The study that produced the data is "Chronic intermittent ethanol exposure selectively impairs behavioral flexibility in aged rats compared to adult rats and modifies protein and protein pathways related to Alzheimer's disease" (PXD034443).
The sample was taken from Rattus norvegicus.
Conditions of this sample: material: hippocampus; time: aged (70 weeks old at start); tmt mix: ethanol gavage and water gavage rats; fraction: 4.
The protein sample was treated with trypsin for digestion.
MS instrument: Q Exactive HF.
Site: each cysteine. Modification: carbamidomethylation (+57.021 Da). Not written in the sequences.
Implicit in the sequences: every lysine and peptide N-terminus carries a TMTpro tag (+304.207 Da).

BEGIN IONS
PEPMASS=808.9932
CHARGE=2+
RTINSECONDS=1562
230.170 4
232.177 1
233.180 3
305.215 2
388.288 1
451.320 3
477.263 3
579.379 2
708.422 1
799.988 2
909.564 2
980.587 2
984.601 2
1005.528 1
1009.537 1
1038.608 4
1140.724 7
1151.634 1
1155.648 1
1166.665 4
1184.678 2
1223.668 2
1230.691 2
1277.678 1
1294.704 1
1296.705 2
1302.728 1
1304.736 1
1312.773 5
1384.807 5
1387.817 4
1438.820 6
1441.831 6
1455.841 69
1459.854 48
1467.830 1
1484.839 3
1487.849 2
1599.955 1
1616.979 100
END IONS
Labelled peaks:
451.320	y1
708.422	y4
1140.724	y5
477.263	b2
909.564	b3
1166.665	b6
799.988	p-H2O++
1616.979	p
305.215	intact tag
Assignment: GDKAGEK
Assignment confidence: high, 90%
Calculated monoisotopic mass: 1615.9715 Da; Precursor mass error: +0.2 ppm; Cleavages seen: 3 of 6; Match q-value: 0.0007; Protein's organism: Rattus norvegicus; Neutral mass: 1615.972 Da; Order not shown by the fragments: G1-D2, A4-E6